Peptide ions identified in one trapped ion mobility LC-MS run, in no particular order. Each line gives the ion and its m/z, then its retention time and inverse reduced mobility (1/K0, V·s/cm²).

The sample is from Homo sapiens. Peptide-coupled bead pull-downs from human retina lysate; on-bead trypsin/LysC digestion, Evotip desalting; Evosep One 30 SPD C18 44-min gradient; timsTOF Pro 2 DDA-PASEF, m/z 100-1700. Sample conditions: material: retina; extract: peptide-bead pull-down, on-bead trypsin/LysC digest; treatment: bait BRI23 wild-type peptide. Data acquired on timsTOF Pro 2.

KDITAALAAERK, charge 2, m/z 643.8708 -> 1/K0 1.008, RT 13.5 min
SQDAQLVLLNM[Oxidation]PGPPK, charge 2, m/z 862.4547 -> 1/K0 1.092, RT 36.0 min
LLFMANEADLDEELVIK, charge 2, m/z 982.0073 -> 1/K0 1.224, RT 41.8 min
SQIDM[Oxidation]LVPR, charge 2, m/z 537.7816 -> 1/K0 0.872, RT 27.6 min
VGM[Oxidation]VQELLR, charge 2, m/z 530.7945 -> 1/K0 0.855, RT 32.0 min
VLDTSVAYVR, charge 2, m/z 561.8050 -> 1/K0 0.905, RT 20.6 min
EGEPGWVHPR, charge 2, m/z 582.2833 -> 1/K0 0.893, RT 13.9 min
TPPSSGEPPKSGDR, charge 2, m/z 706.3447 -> 1/K0 0.943, RT 5.4 min
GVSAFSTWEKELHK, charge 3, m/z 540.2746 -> 1/K0 0.811, RT 29.7 min
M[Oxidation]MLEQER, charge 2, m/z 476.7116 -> 1/K0 0.822, RT 12.5 min
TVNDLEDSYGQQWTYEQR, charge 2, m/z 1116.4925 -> 1/K0 1.168, RT 28.2 min
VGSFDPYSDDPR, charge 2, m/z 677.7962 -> 1/K0 0.986, RT 19.3 min
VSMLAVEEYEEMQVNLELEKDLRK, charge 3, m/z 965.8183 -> 1/K0 1.145, RT 41.4 min
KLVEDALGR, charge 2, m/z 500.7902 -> 1/K0 0.843, RT 12.8 min
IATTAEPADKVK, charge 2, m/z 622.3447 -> 1/K0 0.983, RT 7.8 min
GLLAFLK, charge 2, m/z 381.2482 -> 1/K0 0.754, RT 37.7 min
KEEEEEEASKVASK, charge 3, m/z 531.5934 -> 1/K0 0.815, RT 6.5 min
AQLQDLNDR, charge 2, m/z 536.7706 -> 1/K0 0.861, RT 12.0 min
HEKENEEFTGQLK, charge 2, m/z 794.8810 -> 1/K0 1.033, RT 10.8 min
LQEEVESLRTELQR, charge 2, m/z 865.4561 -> 1/K0 1.158, RT 25.7 min
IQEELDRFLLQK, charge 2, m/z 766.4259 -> 1/K0 1.060, RT 32.6 min
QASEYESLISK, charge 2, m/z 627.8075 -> 1/K0 0.933, RT 21.8 min
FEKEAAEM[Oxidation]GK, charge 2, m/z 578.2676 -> 1/K0 0.900, RT 7.8 min
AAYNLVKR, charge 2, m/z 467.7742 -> 1/K0 0.825, RT 10.8 min
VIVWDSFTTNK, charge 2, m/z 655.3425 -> 1/K0 0.952, RT 32.7 min
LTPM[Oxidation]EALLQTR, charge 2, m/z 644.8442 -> 1/K0 0.948, RT 37.9 min
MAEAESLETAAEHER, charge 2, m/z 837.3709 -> 1/K0 1.117, RT 18.8 min
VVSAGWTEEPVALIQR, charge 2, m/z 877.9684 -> 1/K0 1.121, RT 35.2 min
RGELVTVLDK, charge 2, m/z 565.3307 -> 1/K0 0.906, RT 19.5 min
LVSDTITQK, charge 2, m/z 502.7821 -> 1/K0 0.831, RT 11.4 min
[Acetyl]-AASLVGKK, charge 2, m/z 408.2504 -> 1/K0 0.761, RT 13.6 min
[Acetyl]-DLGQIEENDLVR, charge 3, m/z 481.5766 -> 1/K0 0.774, RT 27.6 min
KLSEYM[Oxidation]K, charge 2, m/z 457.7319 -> 1/K0 0.799, RT 5.8 min
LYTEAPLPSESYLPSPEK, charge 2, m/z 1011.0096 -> 1/K0 1.183, RT 32.2 min
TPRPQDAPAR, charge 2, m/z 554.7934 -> 1/K0 0.865, RT 5.9 min
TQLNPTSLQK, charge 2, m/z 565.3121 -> 1/K0 0.905, RT 14.7 min
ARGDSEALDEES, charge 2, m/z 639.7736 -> 1/K0 0.906, RT 8.1 min
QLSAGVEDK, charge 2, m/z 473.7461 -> 1/K0 0.793, RT 7.9 min
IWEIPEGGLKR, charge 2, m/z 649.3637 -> 1/K0 0.971, RT 27.6 min
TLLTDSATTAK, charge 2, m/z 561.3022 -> 1/K0 0.900, RT 13.9 min
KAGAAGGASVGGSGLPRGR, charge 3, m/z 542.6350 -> 1/K0 0.876, RT 8.4 min
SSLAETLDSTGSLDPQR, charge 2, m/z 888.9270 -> 1/K0 1.103, RT 29.0 min
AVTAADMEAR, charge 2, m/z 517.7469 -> 1/K0 0.847, RT 11.3 min
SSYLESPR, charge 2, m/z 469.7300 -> 1/K0 0.830, RT 11.7 min
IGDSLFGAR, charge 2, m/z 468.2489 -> 1/K0 0.807, RT 23.7 min